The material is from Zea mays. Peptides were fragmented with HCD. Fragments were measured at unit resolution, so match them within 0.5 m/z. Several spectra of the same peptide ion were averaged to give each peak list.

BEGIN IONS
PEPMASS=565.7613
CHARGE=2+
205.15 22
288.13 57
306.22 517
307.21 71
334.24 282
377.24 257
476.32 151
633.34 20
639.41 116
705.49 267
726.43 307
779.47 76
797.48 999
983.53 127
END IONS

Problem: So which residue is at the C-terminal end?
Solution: Lysine (K)

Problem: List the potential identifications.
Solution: FWASYVDDK
Probability correct: 0.99

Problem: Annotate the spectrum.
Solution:
306.22,a2
334.24,b2
377.24,y3 or a3
476.32,y4
639.41,y5
726.43,y6
779.47,y7-H2O
797.48,y7
983.53,y8

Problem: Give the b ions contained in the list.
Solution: b2.

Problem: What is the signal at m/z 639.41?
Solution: At m/z 639.41: y5, corresponding to the last 5 residues (YVDDK), charge 1+.

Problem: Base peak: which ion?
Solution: The signal at m/z 797.48 corresponds to y7, namely the last 7 residues (ASYVDDK), charge 1+.

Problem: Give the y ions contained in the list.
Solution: y4, y5, y6, y7 and y8.